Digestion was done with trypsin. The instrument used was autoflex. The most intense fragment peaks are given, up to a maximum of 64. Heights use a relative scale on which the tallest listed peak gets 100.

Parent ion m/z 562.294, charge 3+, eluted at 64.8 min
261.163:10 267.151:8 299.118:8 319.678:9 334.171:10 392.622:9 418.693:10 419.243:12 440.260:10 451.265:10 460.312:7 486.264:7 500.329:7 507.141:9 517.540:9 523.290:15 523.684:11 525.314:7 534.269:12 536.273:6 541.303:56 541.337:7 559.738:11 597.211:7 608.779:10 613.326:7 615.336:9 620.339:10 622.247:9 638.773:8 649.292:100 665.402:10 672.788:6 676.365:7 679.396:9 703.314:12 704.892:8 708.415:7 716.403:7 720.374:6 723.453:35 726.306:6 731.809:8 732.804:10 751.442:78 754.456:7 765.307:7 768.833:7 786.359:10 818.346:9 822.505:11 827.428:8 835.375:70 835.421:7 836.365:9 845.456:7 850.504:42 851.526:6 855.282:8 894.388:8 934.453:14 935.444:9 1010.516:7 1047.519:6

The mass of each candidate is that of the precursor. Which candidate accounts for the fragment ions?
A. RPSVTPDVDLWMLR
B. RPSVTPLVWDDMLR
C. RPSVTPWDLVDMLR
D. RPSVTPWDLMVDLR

B fits best. Compare the matched b and y ions: 5 for A, 11 for B, 6 for C and 4 for D.

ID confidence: 0.99
Assigned peaks: 319.678 = b6^2, 419.243 = y3, 440.260 = b4, 523.290 = b5-H2O, 534.269 = y4, 541.303 = b5, 620.339 = b6-H2O, 649.292 = y5, 723.453 = a7, 751.442 = b7, 818.346 = y6-NH3, 835.375 = y6, 850.504 = b8, 934.453 = y7, 1047.519 = y8